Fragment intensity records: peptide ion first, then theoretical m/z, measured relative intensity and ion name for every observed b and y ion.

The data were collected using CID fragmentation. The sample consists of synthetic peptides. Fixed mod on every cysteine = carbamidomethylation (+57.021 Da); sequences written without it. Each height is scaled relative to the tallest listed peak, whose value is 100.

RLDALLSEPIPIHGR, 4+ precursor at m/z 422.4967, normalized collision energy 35
263.829 : 4.0 <y7+++>
285.174 : 1.0 <b5++>
290.172 : 6.0 <y5++>
335.854 : 17.0 <y9+++>
341.716 : 21.0 <b6++>
369.199 : 2.0 <y3>
373.549 : 13.0 <y10+++>
385.219 : 10.0 <b3>
395.240 : 100.0 <y7++>
411.243 : 1.0 <y11+++>
449.753 : 15.0 <b8++>
456.257 : 7.0 <b4>
459.761 : 7.0 <y8++>
503.277 : 38.0 <y9++>
559.819 : 10.0 <y10++>
569.341 : 26.0 <b5>
579.336 : 9.0 <y5>
682.425 : 12.0 <b6>
769.457 : 1.0 <b7>

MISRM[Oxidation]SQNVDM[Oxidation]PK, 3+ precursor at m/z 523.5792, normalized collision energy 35
244.166 : 1.0 <y2>
245.132 : 8.0 <b2>
303.152 : 2.0 <y5++>
360.173 : 1.0 <y6++>
361.670 : 1.0 <b6++>
391.201 : 3.0 <y3>
424.203 : 1.0 <y7++>
425.699 : 7.0 <b7++>
467.719 : 1.0 <y8++>
482.721 : 22.0 <b8++>
488.265 : 4.0 <b4>
506.228 : 25.0 <y4>
532.255 : 7.0 <b9++>
589.768 : 2.0 <b10++>
605.296 : 12.0 <y5>
619.287 : 3.0 <y10++>
635.300 : 2.0 <b5>
663.286 : 100.0 <b11++>
711.812 : 2.0 <b12++>
719.339 : 36.0 <y6>
722.332 : 1.0 <b6>
850.391 : 1.0 <b7>
964.434 : 2.0 <b8>

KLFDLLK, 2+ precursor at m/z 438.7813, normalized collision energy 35
147.113 : 13.8 <y1>
242.186 : 6.9 <b2>
260.197 : 3.4 <y2>
373.281 : 51.7 <y3>
374.734 : 10.3 <y6++>
488.308 : 6.9 <y4>
504.282 : 37.9 <b4>
617.366 : 6.9 <b5>
635.376 : 79.3 <y5>
730.450 : 24.1 <b6>
748.460 : 100.0 <y6>

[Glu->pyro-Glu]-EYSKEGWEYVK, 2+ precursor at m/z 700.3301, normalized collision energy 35
246.181 : 11.0 <y2>
275.103 : 2.0 <b2>
310.140 : 2.0 <b5++>
338.650 : 6.0 <b6++>
362.135 : 3.0 <b3>
409.245 : 31.0 <y3>
431.690 : 3.0 <b7++>
455.719 : 1.0 <y7++>
490.230 : 8.0 <b4>
496.211 : 2.0 <b8++>
519.766 : 9.0 <y8++>
538.287 : 26.0 <y4>
563.282 : 21.0 <y9++>
577.743 : 2.0 <b9++>
619.272 : 41.0 <b5>
627.277 : 1.0 <b10++>
644.814 : 4.0 <y10++>
676.294 : 9.0 <b6>
724.366 : 13.0 <y5>
781.388 : 100.0 <y6>
862.373 : 11.0 <b7>
910.430 : 71.0 <y7>
991.416 : 31.0 <b8>
1038.526 : 5.0 <y8>
1125.557 : 3.0 <y9>
1154.479 : 24.0 <b9>
1253.547 : 27.0 <b10>

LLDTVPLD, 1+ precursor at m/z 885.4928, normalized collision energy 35
342.202 : 12.0 <b3>
344.182 : 34.0 <y3>
443.250 : 7.0 <y4>
542.318 : 100.0 <b5>
544.298 : 2.0 <y5>
639.371 : 3.0 <b6>
659.325 : 2.0 <y6>
752.455 : 7.0 <b7>
772.409 : 7.0 <y7>

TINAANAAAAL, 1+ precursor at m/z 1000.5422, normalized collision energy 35
471.256 : 2.1 <b5>
530.293 : 4.3 <y6>
585.299 : 4.3 <b6>
601.330 : 2.1 <y7>
656.336 : 12.9 <b7>
672.367 : 2.1 <y8>
727.373 : 19.4 <b8>
786.410 : 7.5 <y9>
798.410 : 47.3 <b9>
869.448 : 100.0 <b10>
899.495 : 2.1 <y10>